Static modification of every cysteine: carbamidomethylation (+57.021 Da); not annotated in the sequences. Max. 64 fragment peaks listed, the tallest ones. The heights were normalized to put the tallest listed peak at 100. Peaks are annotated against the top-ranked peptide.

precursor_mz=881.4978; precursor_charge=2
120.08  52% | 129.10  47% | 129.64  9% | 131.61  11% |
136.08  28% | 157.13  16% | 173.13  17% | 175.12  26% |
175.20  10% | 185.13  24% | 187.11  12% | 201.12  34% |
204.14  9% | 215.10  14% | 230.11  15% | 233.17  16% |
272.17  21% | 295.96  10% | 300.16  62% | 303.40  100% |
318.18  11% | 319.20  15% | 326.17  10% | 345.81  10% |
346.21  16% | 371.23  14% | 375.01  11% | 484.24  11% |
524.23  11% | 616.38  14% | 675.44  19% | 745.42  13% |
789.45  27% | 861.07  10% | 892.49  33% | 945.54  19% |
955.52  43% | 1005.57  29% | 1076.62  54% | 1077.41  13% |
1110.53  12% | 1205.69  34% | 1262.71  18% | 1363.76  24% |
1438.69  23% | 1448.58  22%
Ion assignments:
  204.14 y2 +GK
  616.38 y6
  745.42 y7 +E
  892.49 y8 +F
  1005.57 y9 +I
  1076.62 y10 +A
  1262.71 y12 +SV
  1363.76 y13 +T
  185.13 b2 +AL
  300.16 b3 +D
  129.10 y1-H2O
  187.11 y2-NH3
  157.13 a2
  371.23 SVAI internal
  120.08 imm(F)
Proposed sequence: ALDVTSVAIFEGINKGK
Conf.: almost certain
Modifications: none
Formula: C79H132N20O25
Precursor error: +7.8 ppm
Bonds covered: 10 of 16
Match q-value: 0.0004
Neutral mass: 1760.981 Da
Residues the ladder does not order: A1-L2, S6-V7, G12-K15, G16-K17

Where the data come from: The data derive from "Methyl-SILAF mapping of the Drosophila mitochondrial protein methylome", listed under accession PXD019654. Species sampled: Drosophila melanogaster. The peptides result from digestion with trypsin. Which fragmentation method? HCD.